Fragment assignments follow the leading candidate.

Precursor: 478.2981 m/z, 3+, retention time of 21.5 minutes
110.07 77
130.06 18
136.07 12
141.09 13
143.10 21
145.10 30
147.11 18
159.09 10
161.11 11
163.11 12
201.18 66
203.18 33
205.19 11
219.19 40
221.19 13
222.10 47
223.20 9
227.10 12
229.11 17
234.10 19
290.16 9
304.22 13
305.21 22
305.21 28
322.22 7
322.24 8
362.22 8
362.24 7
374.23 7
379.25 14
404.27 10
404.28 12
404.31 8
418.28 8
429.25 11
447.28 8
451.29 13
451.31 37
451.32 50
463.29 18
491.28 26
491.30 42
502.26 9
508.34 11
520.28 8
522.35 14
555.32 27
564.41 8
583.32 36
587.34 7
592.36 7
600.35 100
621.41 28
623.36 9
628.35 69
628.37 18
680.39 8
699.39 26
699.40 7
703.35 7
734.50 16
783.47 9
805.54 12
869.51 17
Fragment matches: 451.32 -> y1; 564.41 -> y2; 621.41 -> y3; 734.50 -> y4; 805.54 -> y5; 491.30 -> b1; 628.35 -> b2; 699.39 -> b3; 463.29 -> y6-NH3++; 600.35 -> a2; 110.07 -> imm(H); 159.09 -> imm(W)
Potential peptides:
* (itraq8)-WHALGIK(itraq8) [secure, 99%]
Formula: C54[13C]14H109N17[15N]2O14; Mass error: -6.1 ppm; Share of listed intensity explained: 35%; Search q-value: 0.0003; Order taken from the database: none

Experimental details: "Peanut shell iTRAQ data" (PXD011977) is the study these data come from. Organism(s): Arachis hypogaea. Recorded for this sample: run type: fraction series; material: shell; extract: high-pH reversed-phase peptide fraction; itraq channels: mixed treatment conditions. Enzymatic digestion was performed using trypsin. Recorded on TripleTOF 5600.